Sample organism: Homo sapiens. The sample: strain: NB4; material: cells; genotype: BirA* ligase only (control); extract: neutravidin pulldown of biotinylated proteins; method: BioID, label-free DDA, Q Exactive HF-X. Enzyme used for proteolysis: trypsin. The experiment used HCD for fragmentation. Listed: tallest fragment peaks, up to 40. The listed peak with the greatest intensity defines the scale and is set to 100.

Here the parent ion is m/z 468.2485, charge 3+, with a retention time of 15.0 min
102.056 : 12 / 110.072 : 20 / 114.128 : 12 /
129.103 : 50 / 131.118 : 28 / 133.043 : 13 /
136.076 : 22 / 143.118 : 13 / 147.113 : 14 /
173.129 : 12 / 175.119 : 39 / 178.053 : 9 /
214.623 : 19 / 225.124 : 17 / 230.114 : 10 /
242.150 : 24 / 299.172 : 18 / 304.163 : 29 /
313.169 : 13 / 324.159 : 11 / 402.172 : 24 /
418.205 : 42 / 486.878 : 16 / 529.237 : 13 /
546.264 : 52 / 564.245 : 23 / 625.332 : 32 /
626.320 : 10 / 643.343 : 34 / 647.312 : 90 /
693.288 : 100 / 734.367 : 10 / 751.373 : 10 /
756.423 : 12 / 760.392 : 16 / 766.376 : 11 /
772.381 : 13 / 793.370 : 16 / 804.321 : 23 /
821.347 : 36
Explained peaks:
immonium E 102.056
y1 175.119
int TQ 230.114
y2 304.163
b6-H2O 2+ 313.169
y5 2+ 324.159
y3 418.205
y4-NH3 529.237
y4 546.264
b6-H2O 625.332
b6-NH3 626.320
b6 643.343
y5 647.312
b7 756.423
y6 760.392
Match: KLENGTITQNER
Confidence: near certain, 99%
Close rivals: none in contention
Modifications: none
Molecular formula: C57H99N19O22
Calculated mass: 1401.7212 Da
Share of listed intensity explained: 43%
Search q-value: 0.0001
Protein match: Inositol 1,4,5-trisphosphate-gated calcium channel ITPR2 (ITPR2, Q14571)
Position in protein: 458-469
Taxon: Homo sapiens
Neutral mass: 1401.724 Da